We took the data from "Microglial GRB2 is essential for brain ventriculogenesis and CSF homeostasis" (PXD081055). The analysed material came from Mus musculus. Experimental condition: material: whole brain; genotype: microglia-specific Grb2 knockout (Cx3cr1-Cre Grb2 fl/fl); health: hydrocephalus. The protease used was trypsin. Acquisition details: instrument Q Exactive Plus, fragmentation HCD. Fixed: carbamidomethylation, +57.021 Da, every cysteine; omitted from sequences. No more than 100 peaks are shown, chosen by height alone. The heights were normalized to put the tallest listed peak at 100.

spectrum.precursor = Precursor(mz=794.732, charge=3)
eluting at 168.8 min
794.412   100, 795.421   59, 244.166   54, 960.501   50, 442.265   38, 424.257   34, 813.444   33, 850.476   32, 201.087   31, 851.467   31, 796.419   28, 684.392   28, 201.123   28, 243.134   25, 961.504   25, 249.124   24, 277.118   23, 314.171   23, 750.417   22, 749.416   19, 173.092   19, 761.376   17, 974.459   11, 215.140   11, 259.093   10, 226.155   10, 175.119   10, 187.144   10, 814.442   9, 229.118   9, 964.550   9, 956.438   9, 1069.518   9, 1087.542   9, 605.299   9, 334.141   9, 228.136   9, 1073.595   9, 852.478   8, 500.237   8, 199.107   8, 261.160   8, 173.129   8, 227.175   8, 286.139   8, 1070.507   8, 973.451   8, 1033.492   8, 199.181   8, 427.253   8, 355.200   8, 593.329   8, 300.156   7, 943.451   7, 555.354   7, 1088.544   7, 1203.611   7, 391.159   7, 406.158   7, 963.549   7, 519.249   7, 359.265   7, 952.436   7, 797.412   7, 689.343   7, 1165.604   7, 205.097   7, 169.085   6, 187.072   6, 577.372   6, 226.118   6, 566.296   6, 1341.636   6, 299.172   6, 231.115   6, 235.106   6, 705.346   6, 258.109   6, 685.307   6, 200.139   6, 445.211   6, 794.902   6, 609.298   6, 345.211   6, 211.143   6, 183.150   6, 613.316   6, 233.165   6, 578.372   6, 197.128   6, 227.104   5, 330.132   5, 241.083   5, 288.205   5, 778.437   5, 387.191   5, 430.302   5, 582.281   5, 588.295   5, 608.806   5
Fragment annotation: 173.092 = a2, 201.087 = b2, 226.155 = y2-H2O, 244.166 = y2, 300.156 = int. LDA, 314.171 = b3, 334.141 = int. DAF, 345.211 = y3, 406.158 = int. FEE, 424.257 = y4-H2O, 427.253 = b4, 442.265 = y4, 555.354 = y5, 613.316 = b6, 684.392 = y6, 813.444 = y7, 814.442 = y7 13C, 960.501 = y8, 961.504 = y8 13C, 1033.492 = b10, 1073.595 = y9
Suggested sequence: AELLDAFSEGFELFEELPTPK, probability 99%
PTMs: none | Share of listed intensity explained: 32% | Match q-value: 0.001 | Protein: EEF1A lysine methyltransferase 2 (Eef1akmt2, Q9D853) | Residues: 197-217 | Neutral mass: 2381.174 Da